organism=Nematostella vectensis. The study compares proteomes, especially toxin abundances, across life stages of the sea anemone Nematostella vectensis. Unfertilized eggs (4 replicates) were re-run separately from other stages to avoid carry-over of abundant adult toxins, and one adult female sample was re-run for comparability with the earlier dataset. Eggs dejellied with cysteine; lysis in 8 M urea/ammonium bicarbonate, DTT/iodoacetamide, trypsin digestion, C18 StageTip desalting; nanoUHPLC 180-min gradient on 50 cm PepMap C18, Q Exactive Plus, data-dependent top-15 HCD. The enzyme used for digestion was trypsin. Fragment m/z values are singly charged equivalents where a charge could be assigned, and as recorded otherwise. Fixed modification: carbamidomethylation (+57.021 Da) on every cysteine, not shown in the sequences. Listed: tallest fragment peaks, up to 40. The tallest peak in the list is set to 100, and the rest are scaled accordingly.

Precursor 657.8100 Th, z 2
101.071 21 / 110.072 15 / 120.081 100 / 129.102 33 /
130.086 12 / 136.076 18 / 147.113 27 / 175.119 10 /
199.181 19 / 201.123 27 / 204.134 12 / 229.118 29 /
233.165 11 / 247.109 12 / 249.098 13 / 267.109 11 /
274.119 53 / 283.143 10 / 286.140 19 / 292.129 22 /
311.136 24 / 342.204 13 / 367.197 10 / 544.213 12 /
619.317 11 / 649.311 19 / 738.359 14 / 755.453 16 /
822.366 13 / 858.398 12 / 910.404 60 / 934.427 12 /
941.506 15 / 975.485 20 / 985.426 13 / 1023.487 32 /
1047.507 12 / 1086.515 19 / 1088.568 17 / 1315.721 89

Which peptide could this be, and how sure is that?
GSFLGDSHFYGK (very high)

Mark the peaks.
y1 (147.113), y2 (204.134), y3 (367.197), y6 (738.359), y8 (910.404), y9 (1023.487), b3 (292.129), y1-H2O (129.102), y1-NH3 (130.086), b3-H2O (274.119), internal LGD (286.140), imm. H (110.072), imm. F (120.081), imm. Y (136.076)